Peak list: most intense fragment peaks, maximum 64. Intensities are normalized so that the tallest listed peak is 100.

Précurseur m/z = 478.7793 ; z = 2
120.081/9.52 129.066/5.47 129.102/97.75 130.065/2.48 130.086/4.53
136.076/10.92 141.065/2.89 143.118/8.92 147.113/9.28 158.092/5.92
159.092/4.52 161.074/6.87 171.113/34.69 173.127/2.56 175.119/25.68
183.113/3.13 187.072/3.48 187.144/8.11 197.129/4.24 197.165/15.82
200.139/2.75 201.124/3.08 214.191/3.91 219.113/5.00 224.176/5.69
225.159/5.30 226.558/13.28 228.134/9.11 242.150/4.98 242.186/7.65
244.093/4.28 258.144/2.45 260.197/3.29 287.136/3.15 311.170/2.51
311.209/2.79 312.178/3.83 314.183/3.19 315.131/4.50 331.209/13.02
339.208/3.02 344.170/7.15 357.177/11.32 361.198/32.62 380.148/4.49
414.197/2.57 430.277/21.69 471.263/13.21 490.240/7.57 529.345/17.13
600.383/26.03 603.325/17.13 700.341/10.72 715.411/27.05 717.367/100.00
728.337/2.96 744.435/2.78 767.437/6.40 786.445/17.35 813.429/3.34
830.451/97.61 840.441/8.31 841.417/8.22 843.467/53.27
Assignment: LGADAVVGVR
Confidence in the match: very strong
Modified residues: none
Chemical formula: C41H73N13O13
Precursor mass error: -1.1 ppm
Taxon: Fervidobacterium pennivorans
Marked peaks:
120.081/9.52 [unassigned] 129.066/5.47 [unassigned] 129.102/97.75 [unassigned] 130.065/2.48 [unassigned] 130.086/4.53 [unassigned]
136.076/10.92 [unassigned] 141.065/2.89 [unassigned] 143.118/8.92 [a(2)+] 147.113/9.28 [unassigned] 158.092/5.92 [y(1)-NH3+]
159.092/4.52 [unassigned] 161.074/6.87 [unassigned] 171.113/34.69 [b(2)+] 173.127/2.56 [unassigned] 175.119/25.68 [y(1)+]
183.113/3.13 [unassigned] 187.072/3.48 [unassigned] 187.144/8.11 [unassigned] 197.129/4.24 [unassigned] 197.165/15.82 [unassigned]
200.139/2.75 [unassigned] 201.124/3.08 [unassigned] 214.191/3.91 [unassigned] 219.113/5.00 [unassigned] 224.176/5.69 [unassigned]
225.159/5.30 [unassigned] 226.558/13.28 [unassigned] 228.134/9.11 [unassigned] 242.150/4.98 [b(3)+] 242.186/7.65 [unassigned]
244.093/4.28 [GAD internal] 258.144/2.45 [unassigned] 260.197/3.29 [unassigned] 287.136/3.15 [unassigned] 311.170/2.51 [unassigned]
311.209/2.79 [unassigned] 312.178/3.83 [unassigned] 314.183/3.19 [y(3)-NH3+] 315.131/4.50 [GADA internal] 331.209/13.02 [y(3)+]
339.208/3.02 [unassigned] 344.170/7.15 [unassigned] 357.177/11.32 [b(4)+] 361.198/32.62 [unassigned] 380.148/4.49 [unassigned]
414.197/2.57 [unassigned] 430.277/21.69 [y(4)+] 471.263/13.21 [unassigned] 490.240/7.57 [unassigned] 529.345/17.13 [y(5)+]
600.383/26.03 [y(6)+] 603.325/17.13 [unassigned] 700.341/10.72 [unassigned] 715.411/27.05 [y(7)+] 717.367/100.00 [unassigned]
728.337/2.96 [unassigned] 744.435/2.78 [unassigned] 767.437/6.40 [unassigned] 786.445/17.35 [y(8)+] 813.429/3.34 [unassigned]
830.451/97.61 [unassigned] 840.441/8.31 [unassigned] 841.417/8.22 [unassigned] 843.467/53.27 [y(9)+]
Further peaks fit a co-eluting peptide: KLNLEWR (2+), giving 242.19 -> b(2)+; 361.20 -> y(2)+; 490.24 -> y(3)+; 603.33 -> y(4)+; 717.37 -> y(5)+; 830.45 -> y(6)+

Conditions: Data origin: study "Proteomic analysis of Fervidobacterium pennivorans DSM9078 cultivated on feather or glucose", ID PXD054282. The origin of the sample is Fervidobacterium pennivorans DSM 9078. The peptides result from digestion with trypsin. The instrument was Orbitrap Exploris 480.